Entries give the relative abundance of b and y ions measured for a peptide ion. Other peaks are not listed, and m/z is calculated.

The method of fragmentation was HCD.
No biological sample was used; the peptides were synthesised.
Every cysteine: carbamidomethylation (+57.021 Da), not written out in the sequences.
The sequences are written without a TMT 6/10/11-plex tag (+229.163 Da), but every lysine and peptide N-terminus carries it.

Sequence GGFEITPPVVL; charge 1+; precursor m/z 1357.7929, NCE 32
231.170; I=2 (y2) | 287.192; I=1 (b1) | 427.292; I=4 (y4) | 491.282; I=6 (b3) | 524.344; I=55 (y5) | 620.324; I=50 (b4)
733.408; I=54 (b5) | 834.456; I=100 (b6) | 931.509; I=6 (b7) | 1127.630; I=13 (b9) | 1226.698; I=9 (b10)

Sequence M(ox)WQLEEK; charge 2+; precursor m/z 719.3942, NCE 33
376.276; I=100 (y1) | 377.206; I=67 (b1) | 505.318; I=100 (y2) | 634.361; I=100 (y3) | 691.344; I=33 (b3) | 747.445; I=100 (y4)
875.504; I=67 (y5) | 1061.583; I=67 (y6)

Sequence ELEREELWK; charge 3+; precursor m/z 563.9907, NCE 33
281.681; I=3 (y2^2+) | 359.213; I=18 (b1) | 376.276; I=56 (y1) | 379.224; I=28 (b4^2+) | 443.745; I=14 (b5^2+) | 472.297; I=11 (b2)
508.267; I=55 (b6^2+) | 545.316; I=40 (y6^2+) | 562.355; I=100 (y2) | 564.809; I=17 (b7^2+) | 601.339; I=34 (b3) | 609.838; I=5 (y7^2+)
657.848; I=19 (b8^2+) | 666.380; I=41 (y8^2+) | 675.439; I=46 (y3) | 804.482; I=18 (y4) | 933.524; I=14 (y5)

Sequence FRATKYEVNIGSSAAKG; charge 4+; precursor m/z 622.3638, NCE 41
433.297; I=62 (y2) | 452.268; I=39 (b7^3+) | 485.290; I=10 (b8^3+) | 504.334; I=76 (y3) | 523.305; I=82 (b9^3+) | 531.845; I=3 (b5^2+)
533.340; I=3 (b2) | 560.999; I=9 (b10^3+) | 575.371; I=40 (y4) | 580.007; I=30 (b11^3+) | 594.677; I=3 (y13^3+) | 609.017; I=11 (b12^3+)
613.377; I=6 (b6^2+) | 638.028; I=3 (b13^3+) | 662.403; I=24 (y5) | 677.898; I=43 (b7^2+) | 727.432; I=18 (b8^2+) | 749.435; I=23 (y6)
784.453; I=100 (b9^2+) | 804.472; I=3 (b16^3+) | 806.457; I=34 (y7) | 840.995; I=5 (b10^2+) | 869.506; I=8 (b11^2+) | 919.541; I=4 (y8)
956.538; I=3 (b13^2+)

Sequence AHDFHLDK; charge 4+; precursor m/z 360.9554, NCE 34
219.637; I=26 (b2^2+) | 277.150; I=31 (b3^2+) | 279.812; I=5 (b5^3+) | 301.207; I=46 (b1) | 350.684; I=5 (b4^2+) | 355.849; I=5 (b7^3+)
371.226; I=16 (y4^2+) | 376.276; I=92 (y1) | 380.871; I=2 (y7^3+) | 419.214; I=12 (b5^2+) | 438.266; I=12 (b2) | 444.761; I=2 (y5^2+)
491.303; I=100 (y2) | 502.274; I=4 (y6^2+) | 533.269; I=1 (b7^2+) | 553.293; I=86 (b3) | 570.804; I=1 (y7^2+) | 604.387; I=26 (y3)
700.362; I=37 (b4) | 741.446; I=1 (y4)

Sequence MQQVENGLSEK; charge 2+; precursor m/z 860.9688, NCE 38
361.211; I=87 (b1) | 376.276; I=94 (y1) | 489.269; I=85 (b2) | 505.318; I=42 (y2) | 592.350; I=82 (y3) | 617.328; I=100 (b3)
705.434; I=16 (y4) | 716.396; I=53 (b4) | 762.456; I=40 (y5) | 845.439; I=45 (b5) | 876.499; I=44 (y6) | 959.482; I=34 (b6)
1005.541; I=33 (y7) | 1016.503; I=39 (b7) | 1104.610; I=27 (y8) | 1129.587; I=20 (b8) | 1216.619; I=12 (b9) | 1232.668; I=15 (y9)
1360.727; I=20 (y10)

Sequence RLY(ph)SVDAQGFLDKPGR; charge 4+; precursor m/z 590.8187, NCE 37
175.119; I=11 (y1) | 193.639; I=9 (b1^2+) | 232.140; I=2 (y2) | 250.181; I=3 (b2^2+) | 329.193; I=19 (y3) | 343.729; I=100 (y4^2+)
371.696; I=9 (b3^2+) | 386.271; I=3 (b1) | 415.212; I=9 (b4^2+) | 457.785; I=7 (y6^2+) | 464.746; I=7 (b5^2+) | 478.263; I=4 (y11^3+)
499.355; I=2 (b2) | 522.260; I=82 (b6^2+) | 531.319; I=8 (y7^2+) | 557.778; I=19 (b7^2+) | 559.830; I=39 (y8^2+) | 621.808; I=17 (b8^2+)
623.859; I=14 (y9^2+) | 650.318; I=24 (b9^2+) | 659.377; I=32 (y10^2+) | 678.027; I=7 (b13^3+) | 686.451; I=5 (y4) | 716.891; I=16 (y11^2+)
723.853; I=5 (b10^2+) | 729.385; I=4 (b15^3+) | 766.425; I=3 (y12^2+) | 780.395; I=1 (b11^2+) | 801.478; I=4 (y5) | 809.941; I=4 (y13^2+)
829.417; I=5 (b4) | 837.908; I=10 (b12^2+) | 914.562; I=1 (y6) | 928.485; I=3 (b5) | 931.456; I=1 (y14^2+) | 987.998; I=1 (y15^2+)
1043.512; I=7 (b6) | 1114.550; I=3 (b7) | 1118.652; I=2 (y8) | 1242.608; I=2 (b8) | 1299.630; I=2 (b9)